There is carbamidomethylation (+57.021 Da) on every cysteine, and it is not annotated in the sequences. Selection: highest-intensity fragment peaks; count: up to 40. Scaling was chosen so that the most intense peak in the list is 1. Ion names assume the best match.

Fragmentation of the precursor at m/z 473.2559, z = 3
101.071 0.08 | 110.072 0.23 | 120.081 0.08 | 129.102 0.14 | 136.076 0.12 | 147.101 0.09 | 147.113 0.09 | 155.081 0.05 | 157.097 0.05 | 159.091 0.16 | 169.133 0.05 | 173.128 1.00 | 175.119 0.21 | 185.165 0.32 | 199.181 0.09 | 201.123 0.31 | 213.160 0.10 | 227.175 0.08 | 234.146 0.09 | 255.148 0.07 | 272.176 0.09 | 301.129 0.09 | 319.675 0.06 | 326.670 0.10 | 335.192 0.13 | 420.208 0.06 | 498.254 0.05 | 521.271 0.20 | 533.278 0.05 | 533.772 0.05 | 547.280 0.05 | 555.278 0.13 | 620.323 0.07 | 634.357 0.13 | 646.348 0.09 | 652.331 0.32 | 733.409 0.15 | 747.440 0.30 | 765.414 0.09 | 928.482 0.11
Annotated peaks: 652.331 is y5 | 110.072 is imm(H) | 175.119 is y1 | 159.091 is imm(W) | 129.102 is a2 | 555.278 is y4 | 136.076 is imm(Y) | 928.482 is y7 | 326.670 is y5++ | 765.414 is y6 | 533.278 is y8++ | 498.254 is y3 | 157.097 is b2
Candidate peptides:
  VGPVHYLPGWHR, 99%
Formula: C68H96N20O14; Calculated mass: 1416.7415 Da; Precursor mass error: +3.1 ppm; Share of listed intensity explained: 31%; Backbone bonds with an ion: 8 of 11; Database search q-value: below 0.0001; Measured neutral mass: 1416.746 Da; Residues whose order the peaks leave open: V1-G2, P3-V4, W10-H11

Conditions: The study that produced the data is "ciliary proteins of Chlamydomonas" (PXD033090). The biological material was derived from Chlamydomonas reinhardtii. Recorded for this sample: strain: 21gr (CC-1690, mt+); genotype: wild type; material: cilia. Enzymatic digestion was performed using trypsin. Mass spectrometer Q Exactive HF, fragmentation HCD.